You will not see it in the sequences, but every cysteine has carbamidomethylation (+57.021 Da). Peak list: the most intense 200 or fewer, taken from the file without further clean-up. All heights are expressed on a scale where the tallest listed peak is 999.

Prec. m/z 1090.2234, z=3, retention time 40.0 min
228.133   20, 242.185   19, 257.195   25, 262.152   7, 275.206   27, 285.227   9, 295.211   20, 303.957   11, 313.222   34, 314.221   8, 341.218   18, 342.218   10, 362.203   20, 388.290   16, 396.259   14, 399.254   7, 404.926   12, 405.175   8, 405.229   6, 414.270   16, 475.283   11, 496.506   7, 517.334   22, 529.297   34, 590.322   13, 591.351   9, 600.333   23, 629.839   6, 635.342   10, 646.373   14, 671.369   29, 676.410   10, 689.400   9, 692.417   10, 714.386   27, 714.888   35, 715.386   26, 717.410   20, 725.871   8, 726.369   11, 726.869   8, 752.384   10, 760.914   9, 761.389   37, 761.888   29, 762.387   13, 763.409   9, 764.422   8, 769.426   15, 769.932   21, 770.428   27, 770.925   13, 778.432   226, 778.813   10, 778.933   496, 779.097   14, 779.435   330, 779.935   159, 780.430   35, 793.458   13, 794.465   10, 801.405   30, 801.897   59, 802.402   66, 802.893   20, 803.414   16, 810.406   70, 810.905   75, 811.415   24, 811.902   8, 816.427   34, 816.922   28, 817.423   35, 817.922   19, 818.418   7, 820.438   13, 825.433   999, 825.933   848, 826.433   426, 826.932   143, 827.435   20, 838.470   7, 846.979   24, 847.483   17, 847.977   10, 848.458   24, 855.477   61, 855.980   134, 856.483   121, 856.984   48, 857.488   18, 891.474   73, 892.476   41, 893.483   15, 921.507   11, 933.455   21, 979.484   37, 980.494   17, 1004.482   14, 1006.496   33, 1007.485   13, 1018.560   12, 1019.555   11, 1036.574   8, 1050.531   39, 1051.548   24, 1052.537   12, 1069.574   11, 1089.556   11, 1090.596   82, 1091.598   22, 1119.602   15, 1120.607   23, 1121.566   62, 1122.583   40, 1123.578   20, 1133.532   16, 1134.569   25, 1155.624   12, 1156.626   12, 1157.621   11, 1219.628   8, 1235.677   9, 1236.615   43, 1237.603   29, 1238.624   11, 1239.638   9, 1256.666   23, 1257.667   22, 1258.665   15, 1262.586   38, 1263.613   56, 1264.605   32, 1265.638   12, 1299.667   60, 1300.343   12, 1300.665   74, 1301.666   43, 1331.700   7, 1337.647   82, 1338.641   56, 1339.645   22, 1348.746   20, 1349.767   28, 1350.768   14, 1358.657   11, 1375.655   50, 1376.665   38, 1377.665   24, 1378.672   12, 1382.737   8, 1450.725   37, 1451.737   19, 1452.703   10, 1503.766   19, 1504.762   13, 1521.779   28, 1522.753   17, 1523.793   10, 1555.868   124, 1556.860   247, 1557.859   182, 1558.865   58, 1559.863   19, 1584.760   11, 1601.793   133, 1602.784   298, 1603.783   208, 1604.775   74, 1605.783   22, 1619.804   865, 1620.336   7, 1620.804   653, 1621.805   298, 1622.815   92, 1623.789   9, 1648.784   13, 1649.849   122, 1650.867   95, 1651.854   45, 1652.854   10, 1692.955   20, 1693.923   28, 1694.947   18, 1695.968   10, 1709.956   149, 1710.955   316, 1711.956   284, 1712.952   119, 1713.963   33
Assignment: not identified
Observed mass: 3267.648 Da

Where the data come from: The specimen is from Mus musculus. Proteins were subjected to digestion with trypsin. Fragmentation by HCD; spectra measured on Q Exactive HF.